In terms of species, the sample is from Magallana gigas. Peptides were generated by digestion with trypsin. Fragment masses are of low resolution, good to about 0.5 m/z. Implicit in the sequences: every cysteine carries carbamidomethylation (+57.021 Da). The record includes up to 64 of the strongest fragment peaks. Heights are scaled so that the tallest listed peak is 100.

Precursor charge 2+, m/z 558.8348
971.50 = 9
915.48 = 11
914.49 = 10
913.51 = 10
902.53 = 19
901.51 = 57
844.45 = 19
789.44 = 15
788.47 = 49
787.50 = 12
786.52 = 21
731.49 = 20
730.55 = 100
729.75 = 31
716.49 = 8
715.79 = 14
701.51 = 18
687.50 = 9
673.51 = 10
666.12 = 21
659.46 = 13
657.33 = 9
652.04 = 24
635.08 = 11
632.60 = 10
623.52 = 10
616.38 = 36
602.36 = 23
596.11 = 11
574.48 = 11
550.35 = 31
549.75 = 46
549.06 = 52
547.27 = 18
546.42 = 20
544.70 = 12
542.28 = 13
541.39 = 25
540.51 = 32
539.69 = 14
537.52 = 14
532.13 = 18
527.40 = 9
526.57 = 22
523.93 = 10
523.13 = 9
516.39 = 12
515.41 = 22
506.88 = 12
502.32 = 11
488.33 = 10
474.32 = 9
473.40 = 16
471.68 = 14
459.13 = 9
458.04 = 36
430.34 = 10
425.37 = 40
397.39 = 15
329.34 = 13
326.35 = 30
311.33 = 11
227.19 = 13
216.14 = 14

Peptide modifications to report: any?
None.

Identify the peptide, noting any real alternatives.
#1 SKLSVGDLIGK: 99%

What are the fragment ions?
y9 at 901.51, y8 at 788.47, parent-H2O^2+ at 549.75, y6 at 602.36, b5 or y10^2+ at 515.41, y9 isotope at 902.53, y7 at 701.51, y8 isotope at 789.44, b2 at 216.14, b3 at 329.34, y4 at 430.34, b9 at 913.51, b7 at 687.50

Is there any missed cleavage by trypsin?
1, C-terminal to K2.

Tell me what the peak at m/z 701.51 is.
The peak at m/z 701.51 belongs to y7, i.e. the last 7 residues (VGDLIGK), charge 1+.